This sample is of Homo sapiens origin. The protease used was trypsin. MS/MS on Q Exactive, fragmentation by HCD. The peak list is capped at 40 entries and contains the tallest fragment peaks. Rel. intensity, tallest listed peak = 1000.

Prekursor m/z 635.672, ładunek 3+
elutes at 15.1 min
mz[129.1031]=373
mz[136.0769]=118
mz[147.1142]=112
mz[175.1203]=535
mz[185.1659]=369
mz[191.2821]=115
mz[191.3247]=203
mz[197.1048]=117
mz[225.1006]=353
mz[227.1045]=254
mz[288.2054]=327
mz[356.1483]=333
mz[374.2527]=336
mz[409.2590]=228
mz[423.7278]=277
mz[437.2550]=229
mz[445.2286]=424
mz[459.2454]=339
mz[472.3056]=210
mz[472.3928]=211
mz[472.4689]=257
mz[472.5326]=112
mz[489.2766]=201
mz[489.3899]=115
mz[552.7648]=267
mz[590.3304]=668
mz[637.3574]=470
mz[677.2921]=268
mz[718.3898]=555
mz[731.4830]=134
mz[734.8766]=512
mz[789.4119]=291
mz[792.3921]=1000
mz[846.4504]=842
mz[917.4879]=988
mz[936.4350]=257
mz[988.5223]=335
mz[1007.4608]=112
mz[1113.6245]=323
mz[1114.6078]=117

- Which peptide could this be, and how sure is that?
  LVSHPEEPVAGAQTDRAK
Match probability: 99%

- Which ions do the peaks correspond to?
  y1-H2O (129.10); y1 (147.11); a2 (185.17); internal-SH-CO (197.10); internal-SH (225.10); internal-PE (227.10); internal-PEE (356.15); y3 (374.25); a4 (409.26); y8++ (423.73); b4 (437.26); b8++ (445.23); y9++ (459.25); y4 (489.28); y5 (590.33); y6 (718.39); y14++ (734.88); b7 (792.39); y8 (846.45); y9 (917.49); b9 (988.52); y11 (1113.62)